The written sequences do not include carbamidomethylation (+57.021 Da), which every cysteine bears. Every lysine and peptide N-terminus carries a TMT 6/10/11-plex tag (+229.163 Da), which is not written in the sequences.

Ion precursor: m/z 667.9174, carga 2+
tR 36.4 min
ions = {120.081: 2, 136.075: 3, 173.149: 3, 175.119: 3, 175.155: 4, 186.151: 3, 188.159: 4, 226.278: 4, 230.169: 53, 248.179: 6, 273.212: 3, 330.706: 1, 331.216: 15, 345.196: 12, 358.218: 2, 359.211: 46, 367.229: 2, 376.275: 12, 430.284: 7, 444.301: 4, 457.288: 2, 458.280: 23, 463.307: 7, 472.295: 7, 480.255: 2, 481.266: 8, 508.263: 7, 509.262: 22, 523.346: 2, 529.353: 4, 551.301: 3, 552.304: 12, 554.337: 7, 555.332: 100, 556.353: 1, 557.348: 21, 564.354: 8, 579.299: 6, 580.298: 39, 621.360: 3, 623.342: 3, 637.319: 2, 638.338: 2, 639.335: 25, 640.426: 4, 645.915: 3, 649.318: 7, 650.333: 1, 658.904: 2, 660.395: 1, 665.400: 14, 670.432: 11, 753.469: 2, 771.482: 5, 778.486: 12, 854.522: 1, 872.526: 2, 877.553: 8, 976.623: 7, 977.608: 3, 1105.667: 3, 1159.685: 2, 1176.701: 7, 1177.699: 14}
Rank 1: EVVLTTSK, very strong
Modifications: only the fixed ones | Molecular formula: C54[13C]8H109N11[15N]2O18 | Calculated monoisotopic mass: 1333.8223 Da | Intensity explained: 42% | Cleavages seen: 7 of 7 | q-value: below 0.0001 | Taxon: Homo sapiens | Neutral mass: 1333.820 Da | Order taken from the database: none
Ion assignments: 230.169: whole tag; 331.216: a1; 359.211: b1; 376.275: y1; 430.284: a2; 458.280: b2; 463.307: y2; 529.353: a3; 557.348: b3; 564.354: y3; 665.400: y4; 670.432: b4; 753.469: b5-H2O; 771.482: b5; 778.486: y5; 854.522: b6-H2O; 872.526: b6; 877.553: y6; 976.623: y7

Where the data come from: Organism(s): Homo sapiens. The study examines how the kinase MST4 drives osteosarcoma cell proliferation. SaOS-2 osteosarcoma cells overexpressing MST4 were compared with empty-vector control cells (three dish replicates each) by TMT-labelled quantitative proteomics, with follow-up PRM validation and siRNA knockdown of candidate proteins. Conditions of this sample: strain: SaOS-2; material: osteosarcoma cells; tmt mix: MST4 overexpression and empty vector control, three replicates each. Digestion enzyme: trypsin. Fragment spectra were generated by HCD and measured on Orbitrap Fusion.